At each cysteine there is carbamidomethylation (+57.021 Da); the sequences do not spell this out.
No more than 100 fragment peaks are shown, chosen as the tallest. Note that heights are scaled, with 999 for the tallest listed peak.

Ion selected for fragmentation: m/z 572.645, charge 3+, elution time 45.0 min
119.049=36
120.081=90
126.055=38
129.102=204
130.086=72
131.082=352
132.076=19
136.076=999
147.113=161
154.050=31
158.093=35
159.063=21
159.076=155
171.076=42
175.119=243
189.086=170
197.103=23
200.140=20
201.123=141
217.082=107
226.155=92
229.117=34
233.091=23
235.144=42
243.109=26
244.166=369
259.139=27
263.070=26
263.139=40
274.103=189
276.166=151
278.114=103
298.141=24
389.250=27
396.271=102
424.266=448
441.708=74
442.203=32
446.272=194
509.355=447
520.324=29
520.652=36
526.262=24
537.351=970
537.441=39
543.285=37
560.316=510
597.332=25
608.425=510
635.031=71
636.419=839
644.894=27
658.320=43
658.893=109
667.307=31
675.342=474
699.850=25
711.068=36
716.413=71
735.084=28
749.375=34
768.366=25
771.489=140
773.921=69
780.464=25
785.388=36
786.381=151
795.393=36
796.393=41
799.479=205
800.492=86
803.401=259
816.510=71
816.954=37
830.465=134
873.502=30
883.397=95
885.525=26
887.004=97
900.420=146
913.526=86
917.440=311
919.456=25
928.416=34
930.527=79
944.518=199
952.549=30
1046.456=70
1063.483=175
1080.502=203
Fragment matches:
- y1 +R, 175.119
- y2 +T, 276.166
- y3 +L, 389.250
- y4 +G, 446.272
- y5 +N, 560.316
- y6 +D, 675.342
- y7 +Q, 803.401
- y8 +N, 917.440
- y9 +Y, 1080.502
- b4, 424.266
- b5 +I, 537.351
- b6 +V, 636.419
- b7 +Y, 799.479
- b8 +N, 913.526
- y1-NH3, 158.093
- y2-NH3, 259.139
- y5-NH3, 543.285
- y6-NH3, 658.320
- y7-H2O, 785.388
- y7-NH3, 786.381
- y8-NH3, 900.420
- y9-NH3, 1063.483
- b2-NH3, 197.103
- b5-NH3, 520.324
- a4, 396.271
- a5, 509.355
- a6, 608.425
- a7, 771.489
- a8, 885.525
- int VY-CO, 235.144
- int NQ, 243.109
- int VY, 263.139
- int YN, 278.114
- imm(Y), 136.076
Potential peptides:
  RGPLIVYNQDNGLTR	firm, 99%
Modifications: none
Calculated mass: 1714.9115 Da
Matched intensity: 65%
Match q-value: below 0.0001
Protein match: Large ribosomal subunit protein uL4 C-terminal domain-containing protein (DPMN_106586, A0A9D4QJX5)
Organism: Dreissena polymorpha
Order not fixed by the main ion series: R1-L4

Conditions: Sample from Dreissena polymorpha. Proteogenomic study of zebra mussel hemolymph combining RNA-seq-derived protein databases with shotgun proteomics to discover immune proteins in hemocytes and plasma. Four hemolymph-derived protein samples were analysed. Cleavage enzyme: trypsin. Instrument for these spectra: Q Exactive.